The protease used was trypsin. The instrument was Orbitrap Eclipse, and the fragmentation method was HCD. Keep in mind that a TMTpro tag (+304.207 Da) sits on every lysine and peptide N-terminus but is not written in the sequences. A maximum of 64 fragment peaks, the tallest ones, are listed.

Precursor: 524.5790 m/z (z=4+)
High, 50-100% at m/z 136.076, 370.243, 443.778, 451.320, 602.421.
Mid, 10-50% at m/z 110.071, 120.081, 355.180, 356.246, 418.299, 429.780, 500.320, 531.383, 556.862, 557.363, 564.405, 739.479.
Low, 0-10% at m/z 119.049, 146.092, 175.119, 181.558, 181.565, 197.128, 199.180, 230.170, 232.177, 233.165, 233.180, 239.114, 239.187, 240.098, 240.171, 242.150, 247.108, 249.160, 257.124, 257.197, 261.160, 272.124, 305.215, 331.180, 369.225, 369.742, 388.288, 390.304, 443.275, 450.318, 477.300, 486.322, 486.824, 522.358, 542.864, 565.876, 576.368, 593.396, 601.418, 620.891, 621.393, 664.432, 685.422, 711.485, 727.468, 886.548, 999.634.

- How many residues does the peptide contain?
  12 amino acid residues.

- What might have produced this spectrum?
  1. IIAHFLIQQYLK (prob. 0.99)

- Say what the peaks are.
  110.071: immonium H; 120.081: immonium F; 136.076: immonium Y; 233.165: internal-FL-CO; 242.150: internal-IQ; 257.124: internal-QQ; 261.160: internal-FL; 305.215: cleaved tag; 370.243: b4²⁺; 390.304: a1; 418.299: b1; 443.778: b5²⁺; 451.320: y1; 500.320: b6²⁺; 531.383: b2; 556.862: b7²⁺; 557.363: b7²⁺ isotope; 564.405: y2; 602.421: b3; 620.891: b8²⁺; 711.485: a4; 727.468: y3; 739.479: b4; 886.548: b5; 999.634: b6

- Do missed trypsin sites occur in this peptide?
  Missed cleavages: none.

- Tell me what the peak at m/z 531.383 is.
  Peak at m/z 531.383, assigned b2: the first 2 residues (II), charge 1+.

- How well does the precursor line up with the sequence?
  We calculate m/z 524.5785, so the error is +0.9 ppm.